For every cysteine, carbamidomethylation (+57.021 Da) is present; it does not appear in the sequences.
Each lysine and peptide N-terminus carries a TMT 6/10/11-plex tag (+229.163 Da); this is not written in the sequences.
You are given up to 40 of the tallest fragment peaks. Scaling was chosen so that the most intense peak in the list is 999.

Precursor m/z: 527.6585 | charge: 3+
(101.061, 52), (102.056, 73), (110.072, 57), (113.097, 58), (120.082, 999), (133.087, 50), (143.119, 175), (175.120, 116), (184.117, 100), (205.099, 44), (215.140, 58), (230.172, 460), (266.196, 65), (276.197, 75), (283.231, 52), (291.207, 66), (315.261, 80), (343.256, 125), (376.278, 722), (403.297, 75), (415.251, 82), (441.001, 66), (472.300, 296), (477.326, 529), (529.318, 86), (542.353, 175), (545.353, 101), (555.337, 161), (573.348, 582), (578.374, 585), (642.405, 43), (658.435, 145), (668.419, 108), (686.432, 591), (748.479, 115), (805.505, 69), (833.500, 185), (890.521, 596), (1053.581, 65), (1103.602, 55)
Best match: LETLFGLTTK - 0.99
Elemental formula: C68[13C]8H127N13[15N]2O20 | Precursor error: -3.4 ppm | Backbone bonds with an ion: 9 of 9 | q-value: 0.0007 | Protein: Phasin (phaP1, Q0KBV4) | Position in protein: 16-25 | Taxon: Cupriavidus necator | Precursor neutral mass: 1579.954 Da | Cleavage: one end was not made by the enzyme | Residues the ladder does not order: none
Fragment assignments:
(101.061, 52) [unknown], (102.056, 73) [E immonium], (110.072, 57) [unknown], (113.097, 58) [unknown], (120.082, 999) [F immonium], (133.087, 50) [unknown], (143.119, 175) [unknown], (175.120, 116) [unknown], (184.117, 100) [unknown], (205.099, 44) [internal FG], (215.140, 58) [internal TL], (230.172, 460) [cleaved tag], (266.196, 65) [unknown], (276.197, 75) [unknown], (283.231, 52) [unknown], (291.207, 66) [unknown], (315.261, 80) [a(1)], (343.256, 125) [b(1)], (376.278, 722) [y(1)], (403.297, 75) [unknown], (415.251, 82) [unknown], (441.001, 66) [unknown], (472.300, 296) [b(2)], (477.326, 529) [y(2)], (529.318, 86) [unknown], (542.353, 175) [unknown], (545.353, 101) [a(3)], (555.337, 161) [unknown], (573.348, 582) [b(3)], (578.374, 585) [y(3)], (642.405, 43) [unknown], (658.435, 145) [a(4)], (668.419, 108) [b(4)-18], (686.432, 591) [b(4)], (748.479, 115) [y(5)], (805.505, 69) [a(5)], (833.500, 185) [b(5)], (890.521, 596) [b(6)], (1053.581, 65) [unknown], (1103.602, 55) [unknown]

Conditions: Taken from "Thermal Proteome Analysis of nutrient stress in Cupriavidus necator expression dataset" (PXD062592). The sample derives from Cupriavidus necator H16. Sample conditions: strain: H16; material: cells. Proteolysis was carried out with trypsin. Source instrument: Q Exactive. Fragment peaks have been charge-reduced to 1+ wherever their charge could be determined.